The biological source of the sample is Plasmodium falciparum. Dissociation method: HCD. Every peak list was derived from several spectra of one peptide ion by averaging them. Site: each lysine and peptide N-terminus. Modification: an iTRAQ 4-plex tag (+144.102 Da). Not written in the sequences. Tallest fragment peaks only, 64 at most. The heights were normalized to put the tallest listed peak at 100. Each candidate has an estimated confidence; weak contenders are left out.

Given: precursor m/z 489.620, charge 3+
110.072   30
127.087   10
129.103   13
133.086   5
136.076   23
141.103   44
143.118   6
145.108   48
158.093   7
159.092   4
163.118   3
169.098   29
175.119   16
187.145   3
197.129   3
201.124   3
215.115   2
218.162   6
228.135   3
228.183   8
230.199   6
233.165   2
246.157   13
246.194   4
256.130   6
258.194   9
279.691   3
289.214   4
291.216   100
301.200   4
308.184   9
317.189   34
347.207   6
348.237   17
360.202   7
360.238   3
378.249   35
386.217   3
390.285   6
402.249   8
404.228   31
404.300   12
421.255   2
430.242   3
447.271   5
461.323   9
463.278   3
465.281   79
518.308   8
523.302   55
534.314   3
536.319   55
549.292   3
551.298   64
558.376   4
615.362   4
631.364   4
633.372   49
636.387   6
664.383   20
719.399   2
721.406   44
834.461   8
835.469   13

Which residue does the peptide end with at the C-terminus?
That is lysine (K).

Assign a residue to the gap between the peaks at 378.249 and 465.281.
That is a gap of 87.032, so it matches serine (S) (residue mass 87.032).

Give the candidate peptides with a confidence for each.
TTGFLGIPASSK, probability 0.99

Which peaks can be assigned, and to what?
mz,ion
141.103,int. PA-CO
145.108,intact tag
169.098,int. PA
218.162,a1+
246.157,b1+
256.130,int. PAS
291.216,y1+
308.184,y5-H2O++
317.189,y5++
347.207,b2+
360.238,y2-H2O+
378.249,y2+
386.217,b3-H2O+
404.228,b3+
447.271,y3-H2O+
465.281,y3+
518.308,y4-H2O+
523.302,a4+
536.319,y4+
551.298,b4+
615.362,y5-H2O+
633.372,y5+
636.387,a5+
664.383,b5+
721.406,b6+

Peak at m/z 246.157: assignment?
m/z 246.157 is b1+: the first residue (T), charge 1+.

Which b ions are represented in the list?
b1, b2, b3, b4, b5 and b6.

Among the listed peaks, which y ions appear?
y1, y2, y3, y4 and y5.